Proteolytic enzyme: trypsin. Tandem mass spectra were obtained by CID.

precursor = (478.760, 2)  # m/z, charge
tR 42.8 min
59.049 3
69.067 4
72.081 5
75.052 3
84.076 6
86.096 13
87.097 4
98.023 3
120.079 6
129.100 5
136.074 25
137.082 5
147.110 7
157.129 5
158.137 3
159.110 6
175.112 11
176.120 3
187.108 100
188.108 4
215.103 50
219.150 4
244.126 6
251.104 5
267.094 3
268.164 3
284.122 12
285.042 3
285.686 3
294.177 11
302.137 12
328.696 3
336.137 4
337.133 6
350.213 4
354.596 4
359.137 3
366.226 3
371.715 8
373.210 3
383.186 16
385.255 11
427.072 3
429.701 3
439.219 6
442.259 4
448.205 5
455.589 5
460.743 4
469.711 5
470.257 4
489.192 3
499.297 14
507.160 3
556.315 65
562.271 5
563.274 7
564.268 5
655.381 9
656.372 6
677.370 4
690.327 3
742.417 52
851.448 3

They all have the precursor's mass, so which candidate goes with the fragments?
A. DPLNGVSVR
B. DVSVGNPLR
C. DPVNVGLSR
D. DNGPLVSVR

Pick B, DVSVGNPLR.

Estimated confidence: 0.99
Assigned peaks: {"385.255": "y3", "499.297": "y4", "556.315": "y5", "655.381": "y6", "742.417": "y7", "371.715": "y7++", "215.103": "b2", "302.137": "b3", "284.122": "b3-H2O", "383.186": "b4-H2O", "187.108": "a2", "470.257": "parent-NH3++", "244.126": "int(SVG)", "72.081": "immonium V", "86.096": "immonium L/I"}